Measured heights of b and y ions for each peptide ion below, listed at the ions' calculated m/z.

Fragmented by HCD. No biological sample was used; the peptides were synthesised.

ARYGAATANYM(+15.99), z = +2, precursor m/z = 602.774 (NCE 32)
m/z 166.053 | I 890 | ion y1
m/z 228.146 | I 40 | ion b2
m/z 329.117 | I 470 | ion y2
m/z 346.180 | I 30 | ion b7++
m/z 381.698 | I 30 | ion b8++
m/z 443.159 | I 50 | ion y3
m/z 448.230 | I 30 | ion b4
m/z 519.267 | I 90 | ion b5
m/z 520.251 | I 90 | ion b10++
m/z 590.305 | I 200 | ion b6
m/z 615.244 | I 10 | ion y5
m/z 691.352 | I 250 | ion b7
m/z 762.389 | I 320 | ion b8
m/z 876.432 | I 1000 | ion b9
m/z 1039.496 | I 300 | ion b10

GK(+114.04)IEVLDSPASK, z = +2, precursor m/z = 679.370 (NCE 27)
m/z 147.113 | I 40 | ion y1
m/z 234.145 | I 60 | ion y2
m/z 300.167 | I 460 | ion b2
m/z 305.182 | I 20 | ion y3
m/z 402.235 | I 230 | ion y4
m/z 413.251 | I 410 | ion b3
m/z 489.267 | I 280 | ion y5
m/z 542.293 | I 140 | ion b4
m/z 604.294 | I 270 | ion y6
m/z 641.362 | I 220 | ion b5
m/z 650.859 | I 160 | ion y11++
m/z 717.378 | I 490 | ion y7
m/z 754.446 | I 100 | ion b6
m/z 816.446 | I 380 | ion y8
m/z 869.473 | I 70 | ion b7
m/z 945.489 | I 900 | ion y9
m/z 956.505 | I 70 | ion b8
m/z 1058.573 | I 1000 | ion y10
m/z 1124.595 | I 30 | ion b10
m/z 1211.627 | I 20 | ion b11

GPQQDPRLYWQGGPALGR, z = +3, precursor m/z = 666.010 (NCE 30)
m/z 155.081 | I 88 | ion b2
m/z 257.161 | I 25 | ion y5++
m/z 283.140 | I 50 | ion b3
m/z 345.224 | I 12 | ion y3
m/z 411.199 | I 38 | ion b4
m/z 471.251 | I 25 | ion y9++
m/z 513.314 | I 50 | ion y5
m/z 526.226 | I 88 | ion b5
m/z 570.336 | I 50 | ion y6
m/z 609.325 | I 38 | ion y11++
m/z 621.307 | I 25 | ion b10++
m/z 627.357 | I 262 | ion y7
m/z 685.336 | I 25 | ion b11++
m/z 687.375 | I 12 | ion y12++
m/z 735.902 | I 1000 | ion y13++
m/z 755.416 | I 100 | ion y8
m/z 793.415 | I 75 | ion y14++
m/z 857.445 | I 162 | ion y15++
m/z 892.464 | I 25 | ion b8
m/z 921.474 | I 125 | ion y16++
m/z 941.495 | I 38 | ion y9
m/z 1055.527 | I 38 | ion b9
m/z 1241.606 | I 25 | ion b10

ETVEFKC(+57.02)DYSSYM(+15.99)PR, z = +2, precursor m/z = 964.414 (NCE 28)
m/z 231.098 | I 91 | ion b2
m/z 272.172 | I 273 | ion y2
m/z 330.166 | I 151 | ion b3
m/z 419.207 | I 121 | ion y3
m/z 459.209 | I 364 | ion b4
m/z 460.203 | I 61 | ion y7++
m/z 582.270 | I 61 | ion y4
m/z 606.277 | I 121 | ion b5
m/z 661.779 | I 242 | ion y10++
m/z 669.302 | I 151 | ion y5
m/z 734.372 | I 61 | ion b6
m/z 735.313 | I 424 | ion y11++
m/z 756.334 | I 273 | ion y6
m/z 799.834 | I 212 | ion y12++
m/z 849.369 | I 182 | ion y13++
m/z 894.403 | I 91 | ion b7
m/z 899.892 | I 121 | ion y14++
m/z 919.398 | I 394 | ion y7
m/z 1009.430 | I 151 | ion b8
m/z 1034.425 | I 273 | ion y8
m/z 1172.493 | I 61 | ion b9
m/z 1194.455 | I 1000 | ion y9
m/z 1259.525 | I 182 | ion b10
m/z 1322.550 | I 394 | ion y10
m/z 1469.619 | I 242 | ion y11
m/z 1598.661 | I 91 | ion y12

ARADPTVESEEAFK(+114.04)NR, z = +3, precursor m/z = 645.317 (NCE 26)
m/z 175.119 | I 180 | ion y1
m/z 289.162 | I 350 | ion y2
m/z 339.688 | I 120 | ion y4++
m/z 356.193 | I 120 | ion b7++
m/z 375.206 | I 150 | ion y5++
m/z 414.210 | I 450 | ion b4
m/z 420.714 | I 370 | ion b8++
m/z 439.728 | I 130 | ion y6++
m/z 464.230 | I 80 | ion b9++
m/z 531.300 | I 690 | ion y3
m/z 547.765 | I 140 | ion y8++
m/z 593.273 | I 190 | ion b11++
m/z 612.310 | I 710 | ion b6
m/z 628.791 | I 130 | ion b12++
m/z 678.368 | I 1000 | ion y4
m/z 711.378 | I 790 | ion b7
m/z 749.405 | I 840 | ion y5
m/z 840.421 | I 540 | ion b8
m/z 878.448 | I 650 | ion y6
m/z 927.453 | I 240 | ion b9
m/z 1007.490 | I 270 | ion y7
m/z 1056.496 | I 270 | ion b10
m/z 1094.522 | I 330 | ion y8
m/z 1185.538 | I 130 | ion b11
m/z 1223.565 | I 150 | ion y9

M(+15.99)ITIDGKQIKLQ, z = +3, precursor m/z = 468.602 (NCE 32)
m/z 147.076 | I 860 | ion y1
m/z 260.160 | I 597 | ion y2
m/z 261.127 | I 368 | ion b2
m/z 315.203 | I 35 | ion y5++
m/z 362.174 | I 158 | ion b3
m/z 379.250 | I 123 | ion y6++
m/z 388.255 | I 667 | ion y3
m/z 407.761 | I 807 | ion y7++
m/z 465.274 | I 719 | ion y8++
m/z 501.340 | I 649 | ion y4
m/z 521.816 | I 368 | ion y9++
m/z 572.340 | I 1000 | ion y10++
m/z 590.285 | I 35 | ion b5
m/z 628.882 | I 123 | ion y11++
m/z 629.398 | I 631 | ion y5
m/z 814.515 | I 123 | ion y7
m/z 929.541 | I 368 | ion y8
m/z 1042.625 | I 18 | ion y9

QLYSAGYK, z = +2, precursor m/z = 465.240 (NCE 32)
m/z 147.113 | I 340 | ion y1
m/z 242.150 | I 50 | ion b2
m/z 310.176 | I 210 | ion y2
m/z 344.669 | I 60 | ion y6++
m/z 367.198 | I 380 | ion y3
m/z 405.213 | I 20 | ion b3
m/z 438.235 | I 440 | ion y4
m/z 525.267 | I 1000 | ion y5
m/z 688.330 | I 950 | ion y6
m/z 783.367 | I 30 | ion b7
m/z 801.414 | I 110 | ion y7

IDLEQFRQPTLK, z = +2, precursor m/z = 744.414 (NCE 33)
m/z 147.113 | I 400 | ion y1
m/z 229.118 | I 500 | ion b2
m/z 260.197 | I 340 | ion y2
m/z 342.202 | I 210 | ion b3
m/z 361.245 | I 40 | ion y3
m/z 445.266 | I 10 | ion y7++
m/z 458.297 | I 310 | ion y4
m/z 471.245 | I 120 | ion b4
m/z 509.296 | I 130 | ion y8++
m/z 515.769 | I 100 | ion b8++
m/z 573.817 | I 120 | ion y9++
m/z 586.356 | I 20 | ion y5
m/z 599.304 | I 50 | ion b5
m/z 614.820 | I 60 | ion b10++
m/z 630.359 | I 1000 | ion y10++
m/z 671.362 | I 10 | ion b11++
m/z 687.872 | I 310 | ion y11++
m/z 742.457 | I 220 | ion y6
m/z 746.372 | I 20 | ion b6
m/z 889.525 | I 320 | ion y7
m/z 902.473 | I 240 | ion b7
m/z 1017.584 | I 380 | ion y8
m/z 1030.532 | I 380 | ion b8
m/z 1146.627 | I 280 | ion y9
m/z 1228.632 | I 280 | ion b10
m/z 1259.711 | I 130 | ion y10
m/z 1341.716 | I 170 | ion b11
m/z 1374.738 | I 120 | ion y11

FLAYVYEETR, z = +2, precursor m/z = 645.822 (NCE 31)
m/z 175.119 | I 310 | ion y1
m/z 261.160 | I 840 | ion b2
m/z 276.167 | I 140 | ion y2
m/z 332.197 | I 570 | ion b3
m/z 405.209 | I 80 | ion y3
m/z 480.227 | I 20 | ion y7++
m/z 495.260 | I 60 | ion b4
m/z 534.252 | I 140 | ion y4
m/z 594.329 | I 20 | ion b5
m/z 697.315 | I 680 | ion y5
m/z 796.384 | I 540 | ion y6
m/z 959.447 | I 610 | ion y7
m/z 1030.484 | I 1000 | ion y8
m/z 1143.568 | I 70 | ion y9

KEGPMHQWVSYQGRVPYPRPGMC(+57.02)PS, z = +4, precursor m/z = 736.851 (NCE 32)
m/z 106.050 | I 20 | ion y1
m/z 203.103 | I 630 | ion y2
m/z 258.145 | I 30 | ion b2
m/z 332.157 | I 40 | ion b8+++
m/z 340.663 | I 170 | ion b6++
m/z 363.133 | I 80 | ion y3
m/z 404.692 | I 380 | ion b7++
m/z 497.732 | I 250 | ion b8++
m/z 543.260 | I 90 | ion b5
m/z 547.266 | I 130 | ion b9++
m/z 590.782 | I 30 | ion b10++
m/z 595.295 | I 20 | ion b15+++
m/z 648.248 | I 60 | ion y6
m/z 672.314 | I 20 | ion b11++
m/z 680.318 | I 380 | ion b6
m/z 737.358 | I 510 | ion y13++
m/z 766.385 | I 20 | ion b19+++
m/z 801.387 | I 240 | ion y14++
m/z 808.377 | I 150 | ion b7
m/z 861.423 | I 60 | ion b22+++
m/z 877.412 | I 50 | ion y22+++
m/z 882.919 | I 220 | ion y15++
m/z 896.419 | I 230 | ion y23+++
m/z 901.402 | I 100 | ion y8
m/z 914.767 | I 140 | ion b23+++
m/z 926.435 | I 1000 | ion y16++
m/z 939.433 | I 150 | ion y24+++
m/z 975.969 | I 540 | ion y17++
m/z 994.456 | I 30 | ion b8
m/z 1069.009 | I 470 | ion y18++
m/z 1133.038 | I 200 | ion y19++
m/z 1161.518 | I 90 | ion y10
m/z 1201.568 | I 40 | ion y20++
m/z 1260.586 | I 20 | ion y11

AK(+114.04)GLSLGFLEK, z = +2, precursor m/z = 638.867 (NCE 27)
m/z 147.113 | I 50 | ion y1
m/z 276.155 | I 40 | ion y2
m/z 314.182 | I 220 | ion b2
m/z 371.204 | I 40 | ion b3
m/z 389.239 | I 50 | ion y3
m/z 484.288 | I 70 | ion b4
m/z 536.308 | I 20 | ion y4
m/z 571.320 | I 30 | ion b5
m/z 593.329 | I 120 | ion y5
m/z 603.348 | I 200 | ion y10++
m/z 684.404 | I 50 | ion b6
m/z 706.413 | I 70 | ion y6
m/z 741.425 | I 10 | ion b7
m/z 793.445 | I 220 | ion y7
m/z 888.494 | I 60 | ion b8
m/z 906.529 | I 100 | ion y8
m/z 963.551 | I 1000 | ion y9
m/z 1001.578 | I 40 | ion b9
m/z 1130.620 | I 40 | ion b10

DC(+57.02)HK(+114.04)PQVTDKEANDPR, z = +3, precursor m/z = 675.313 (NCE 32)
m/z 175.119 | I 50 | ion y1
m/z 272.172 | I 1000 | ion y2
m/z 276.065 | I 10 | ion b2
m/z 413.124 | I 50 | ion b3
m/z 523.249 | I 20 | ion y9++
m/z 572.279 | I 20 | ion y5
m/z 655.262 | I 150 | ion b4
m/z 685.339 | I 20 | ion y12++
m/z 701.321 | I 30 | ion y6
m/z 726.830 | I 30 | ion b11++
m/z 762.349 | I 20 | ion b12++
m/z 806.408 | I 20 | ion y13++
m/z 819.370 | I 40 | ion b13++
m/z 876.884 | I 230 | ion b14++
m/z 880.373 | I 20 | ion b6
m/z 944.443 | I 20 | ion y8
m/z 979.441 | I 50 | ion b7
m/z 1045.491 | I 30 | ion y9
m/z 1080.489 | I 30 | ion b8
m/z 1195.516 | I 20 | ion b9

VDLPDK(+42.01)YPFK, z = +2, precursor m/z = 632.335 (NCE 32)
m/z 147.113 | I 60 | ion y1
m/z 215.103 | I 290 | ion b2
m/z 294.181 | I 30 | ion y2
m/z 328.187 | I 50 | ion b3
m/z 391.234 | I 250 | ion y3
m/z 468.745 | I 820 | ion y7++
m/z 525.287 | I 120 | ion y8++
m/z 554.297 | I 90 | ion y4
m/z 724.403 | I 150 | ion y5
m/z 839.430 | I 180 | ion y6
m/z 936.483 | I 1000 | ion y7
m/z 1049.567 | I 90 | ion y8
m/z 1164.594 | I 70 | ion y9

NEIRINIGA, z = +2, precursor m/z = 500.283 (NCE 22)
m/z 147.076 | I 830 | ion y2
m/z 244.093 | I 680 | ion b2
m/z 260.160 | I 280 | ion y3
m/z 357.177 | I 170 | ion b3
m/z 370.706 | I 530 | ion b6++
m/z 374.203 | I 60 | ion y4
m/z 427.248 | I 580 | ion b7++
m/z 443.261 | I 30 | ion y8++
m/z 455.759 | I 620 | ion b8++
m/z 487.287 | I 50 | ion y5
m/z 513.278 | I 120 | ion b4
m/z 626.362 | I 170 | ion b5
m/z 643.389 | I 410 | ion y6
m/z 740.405 | I 1000 | ion b6
m/z 756.473 | I 1000 | ion y7
m/z 853.489 | I 860 | ion b7
m/z 885.515 | I 40 | ion y8
m/z 910.510 | I 100 | ion b8